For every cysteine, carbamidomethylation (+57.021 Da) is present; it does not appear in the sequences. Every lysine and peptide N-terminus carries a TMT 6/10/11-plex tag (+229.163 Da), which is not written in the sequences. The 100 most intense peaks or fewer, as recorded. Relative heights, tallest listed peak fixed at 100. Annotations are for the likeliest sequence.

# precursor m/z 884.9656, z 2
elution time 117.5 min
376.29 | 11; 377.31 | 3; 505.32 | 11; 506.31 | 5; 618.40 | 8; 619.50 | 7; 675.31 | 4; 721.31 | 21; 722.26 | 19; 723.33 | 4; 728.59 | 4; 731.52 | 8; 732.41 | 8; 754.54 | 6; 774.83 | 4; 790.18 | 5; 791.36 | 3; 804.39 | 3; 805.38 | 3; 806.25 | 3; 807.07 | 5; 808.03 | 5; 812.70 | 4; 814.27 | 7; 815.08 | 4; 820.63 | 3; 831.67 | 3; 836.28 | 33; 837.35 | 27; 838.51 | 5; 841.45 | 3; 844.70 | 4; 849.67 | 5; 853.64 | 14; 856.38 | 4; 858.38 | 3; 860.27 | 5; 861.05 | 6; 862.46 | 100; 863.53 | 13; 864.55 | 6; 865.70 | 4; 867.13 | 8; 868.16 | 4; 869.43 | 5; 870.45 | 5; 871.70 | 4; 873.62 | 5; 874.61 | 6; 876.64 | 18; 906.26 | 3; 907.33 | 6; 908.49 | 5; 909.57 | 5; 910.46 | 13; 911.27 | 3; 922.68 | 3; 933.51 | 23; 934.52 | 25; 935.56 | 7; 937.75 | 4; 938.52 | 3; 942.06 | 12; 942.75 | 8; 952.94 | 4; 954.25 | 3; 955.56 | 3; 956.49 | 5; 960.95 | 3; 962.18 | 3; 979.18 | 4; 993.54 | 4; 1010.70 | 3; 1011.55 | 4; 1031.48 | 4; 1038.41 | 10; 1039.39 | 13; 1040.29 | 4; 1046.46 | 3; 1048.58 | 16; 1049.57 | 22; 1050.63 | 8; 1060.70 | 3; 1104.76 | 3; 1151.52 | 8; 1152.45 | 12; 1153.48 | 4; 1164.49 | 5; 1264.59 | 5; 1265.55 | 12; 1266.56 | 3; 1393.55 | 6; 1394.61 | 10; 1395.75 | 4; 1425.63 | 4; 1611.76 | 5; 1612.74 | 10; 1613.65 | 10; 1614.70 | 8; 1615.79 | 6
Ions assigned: 862.46: y5, 836.28: b5, 933.51: y6, 721.31: b4, 1048.58: y7, 863.53: y5 iso1, 376.29: y1, 505.32: y2, 1038.41: b7, 731.52: y4, 1151.52: b8, 618.40: y3, 907.33: b6, 1393.55: b10, 1264.59: b9, 377.31: y1 iso1
Shortlist:
1) S[+27.9949]FNDDAMLIEK	high
Mods: formylation on S1 | Calculated mass: 1767.9119 Da | Precursor error: +2.7 ppm | Backbone bonds with an ion: 7 of 10 | Protein's organism: Homo sapiens | Measured neutral mass: 1767.917 Da | Order not shown by the fragments: S1-D4

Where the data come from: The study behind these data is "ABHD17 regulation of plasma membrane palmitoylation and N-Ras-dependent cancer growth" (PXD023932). The sample was sourced from Homo sapiens. Sample details: strain: OCI-AML3; material: cells. The proteins underwent trypsin digestion. How were the ions fragmented? By CID. Fragment tolerance: 0.5 m/z.